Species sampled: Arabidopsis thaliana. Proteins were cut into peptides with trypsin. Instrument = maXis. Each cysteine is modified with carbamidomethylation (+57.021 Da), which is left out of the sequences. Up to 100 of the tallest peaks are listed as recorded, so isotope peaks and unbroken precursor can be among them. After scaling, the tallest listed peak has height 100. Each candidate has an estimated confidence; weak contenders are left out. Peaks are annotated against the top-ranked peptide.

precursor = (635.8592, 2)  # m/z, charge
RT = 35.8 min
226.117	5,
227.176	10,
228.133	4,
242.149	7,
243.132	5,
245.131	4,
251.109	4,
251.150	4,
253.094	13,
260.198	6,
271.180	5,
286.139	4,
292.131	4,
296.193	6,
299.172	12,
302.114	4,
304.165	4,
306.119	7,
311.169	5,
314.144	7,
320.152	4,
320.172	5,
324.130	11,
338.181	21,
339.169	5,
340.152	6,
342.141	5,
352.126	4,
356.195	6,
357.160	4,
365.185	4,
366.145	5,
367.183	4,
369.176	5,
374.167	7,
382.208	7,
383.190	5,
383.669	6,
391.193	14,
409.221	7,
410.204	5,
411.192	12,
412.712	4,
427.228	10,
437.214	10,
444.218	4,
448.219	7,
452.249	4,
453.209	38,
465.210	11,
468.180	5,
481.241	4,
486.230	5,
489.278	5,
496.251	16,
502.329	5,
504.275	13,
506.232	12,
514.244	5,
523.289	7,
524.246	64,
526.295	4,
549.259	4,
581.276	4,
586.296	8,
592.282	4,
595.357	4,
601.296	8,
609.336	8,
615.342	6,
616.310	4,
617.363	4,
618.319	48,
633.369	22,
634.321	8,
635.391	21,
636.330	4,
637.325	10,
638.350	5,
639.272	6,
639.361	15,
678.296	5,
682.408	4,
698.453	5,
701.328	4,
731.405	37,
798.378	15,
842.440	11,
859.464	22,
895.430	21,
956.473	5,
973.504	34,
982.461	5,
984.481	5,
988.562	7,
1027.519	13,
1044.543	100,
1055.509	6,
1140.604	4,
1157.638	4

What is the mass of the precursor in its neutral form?
It comes to 1269.704 Da, via (m/z − 1.00728) × 2.

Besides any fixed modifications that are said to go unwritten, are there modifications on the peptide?
None.

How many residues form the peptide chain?
11 residues in total.

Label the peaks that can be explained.
227.176 (b2), 299.172 (internal IAN), 314.144 (internal ANQ), 356.195 (internal NQI), 374.167 (y3-NH3), 391.193 (y3), 427.228 (internal IANQ), 504.275 (y4), 523.289 (b5-NH3), 601.296 (y5-NH3), 618.319 (y5), 731.405 (y6), 842.440 (y7-NH3), 859.464 (y7), 956.473 (y8-NH3), 973.504 (y8), 1027.519 (y9-NH3), 1044.543 (y9), 1140.604 (y10-NH3), 1157.638 (y10)

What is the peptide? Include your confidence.
IIANQINITDR
P(correct): 99%

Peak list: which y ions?
y3, y4, y5, y6, y7, y8, y9 and y10.

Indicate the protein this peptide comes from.
CDT1-like protein b (CDT1B, Q9M1S9), residues 419 to 429; it is shared, with other genes numbering 2.

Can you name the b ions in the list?
b2.

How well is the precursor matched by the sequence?
Theory gives m/z 635.8593; the error is then -0.2 ppm.